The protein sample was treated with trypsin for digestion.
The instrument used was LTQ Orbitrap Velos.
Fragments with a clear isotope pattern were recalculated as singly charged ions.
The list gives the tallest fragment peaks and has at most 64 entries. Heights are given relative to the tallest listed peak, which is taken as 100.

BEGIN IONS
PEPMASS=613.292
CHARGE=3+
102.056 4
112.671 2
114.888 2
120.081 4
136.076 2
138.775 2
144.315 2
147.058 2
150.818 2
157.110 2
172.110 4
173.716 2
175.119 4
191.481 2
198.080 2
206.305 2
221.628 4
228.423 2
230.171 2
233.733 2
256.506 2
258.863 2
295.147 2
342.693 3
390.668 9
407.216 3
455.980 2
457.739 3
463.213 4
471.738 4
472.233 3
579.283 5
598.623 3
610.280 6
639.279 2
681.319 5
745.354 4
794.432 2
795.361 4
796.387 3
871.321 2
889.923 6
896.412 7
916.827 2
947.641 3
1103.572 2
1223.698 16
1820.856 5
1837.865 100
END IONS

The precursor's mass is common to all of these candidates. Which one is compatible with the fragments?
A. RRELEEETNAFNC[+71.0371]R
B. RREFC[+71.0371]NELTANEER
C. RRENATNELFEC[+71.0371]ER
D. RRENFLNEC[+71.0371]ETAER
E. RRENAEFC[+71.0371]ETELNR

Candidate A.

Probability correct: 0.99
Identified fragments: {"y1": 175.119, "y3": 463.213, "y4": 610.280, "y5": 681.319, "y6": 795.361, "y7": 896.412, "b2(2+)": 157.110, "b3(2+)": 221.628, "b5(2+)": 342.693, "b6(2+)": 407.216, "b7(2+)": 471.738, "b9(2+)": 579.283, "b12(2+)": 745.354, "b6-NH3": 796.387, "parent": 1837.865, "imm(E)": 102.056, "imm(F)": 120.081}